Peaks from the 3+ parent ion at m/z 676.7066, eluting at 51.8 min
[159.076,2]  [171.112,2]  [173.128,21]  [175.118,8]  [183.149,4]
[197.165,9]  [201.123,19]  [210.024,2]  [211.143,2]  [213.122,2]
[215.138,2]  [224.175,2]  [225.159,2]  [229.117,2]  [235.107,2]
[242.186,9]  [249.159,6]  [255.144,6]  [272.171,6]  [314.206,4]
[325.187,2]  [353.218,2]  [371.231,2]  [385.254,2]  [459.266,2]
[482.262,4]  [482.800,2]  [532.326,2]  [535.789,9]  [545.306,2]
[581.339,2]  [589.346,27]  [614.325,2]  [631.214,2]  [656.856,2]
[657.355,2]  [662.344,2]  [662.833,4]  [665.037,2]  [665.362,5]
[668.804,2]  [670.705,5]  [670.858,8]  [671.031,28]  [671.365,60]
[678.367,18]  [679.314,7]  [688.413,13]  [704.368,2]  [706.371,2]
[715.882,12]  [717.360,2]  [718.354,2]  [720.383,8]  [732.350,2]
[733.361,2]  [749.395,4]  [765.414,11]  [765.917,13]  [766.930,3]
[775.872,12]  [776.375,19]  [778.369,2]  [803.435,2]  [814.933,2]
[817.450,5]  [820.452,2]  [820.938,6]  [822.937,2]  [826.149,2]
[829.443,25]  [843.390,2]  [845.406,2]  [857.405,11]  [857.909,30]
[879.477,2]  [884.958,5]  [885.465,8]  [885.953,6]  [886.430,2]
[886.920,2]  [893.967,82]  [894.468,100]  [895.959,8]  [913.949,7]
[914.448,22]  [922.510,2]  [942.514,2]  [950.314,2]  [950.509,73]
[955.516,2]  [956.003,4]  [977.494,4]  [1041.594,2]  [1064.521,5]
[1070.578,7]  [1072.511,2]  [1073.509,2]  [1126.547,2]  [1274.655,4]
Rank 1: KLEQVRPISC(cam)EVGFLPR
Confidence in the match: almost certain, 99%
Other candidates: n/a
Modifications: carbamidomethylation on C10; Monoisotopic mass: 2027.0986 Da; Explained intensity: 69%; Cleavages seen: 15 of 16; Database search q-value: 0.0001; Source protein: Polyribonucleotide nucleotidyltransferase (pnp, P72659); Location: 329-345
Peaks accounted for: y1 at 175.118 | y2 at 272.171 | y3 at 385.254 | y4 at 532.326 | y5 at 589.346 | y6 at 688.413 | y7 at 817.450 | y8 at 977.494 | y9 at 1064.521 | y11 at 1274.655 | y12 2+ at 715.882 | y13 2+ at 765.414 | y14 2+ at 829.443 | y15 2+ at 893.967 | y16 2+ at 950.509 | b2 at 242.186 | b3 at 371.231 | b8 2+ at 482.800 | b11 2+ at 670.858 | b12 2+ at 720.383 | y2-NH3 at 255.144 | y14-NH3 2+ at 820.938 | y15-H2O 2+ at 884.958 | b2-H2O at 224.175 | b2-NH3 at 225.159 | b3-H2O at 353.218 | b4-NH3 at 482.262 | b11-NH3 2+ at 662.344 | precursor-H2O 3+ at 670.705 | precursor-NH3 3+ at 671.031 | int IS-CO at 173.128 | int PI-CO at 183.149 | int IS at 201.123 | int PI at 211.143 | int EV at 229.117 | precursor-NH3 3+ isotope at 671.365 | y13 2+ isotope at 765.917 | y15-H2O 2+ isotope at 885.465 | y15 2+ isotope at 894.468

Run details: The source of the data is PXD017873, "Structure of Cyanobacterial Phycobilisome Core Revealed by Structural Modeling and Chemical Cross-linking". The sample analysed here came from Synechocystis sp. PCC 6803 substr. GT-S. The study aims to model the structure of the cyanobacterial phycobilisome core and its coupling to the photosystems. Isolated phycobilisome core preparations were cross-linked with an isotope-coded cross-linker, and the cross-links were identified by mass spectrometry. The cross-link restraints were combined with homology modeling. Sample details: treatment: BS3 chemical cross-linking. Digestion was done with trypsin. Spectra were acquired on Q Exactive HF.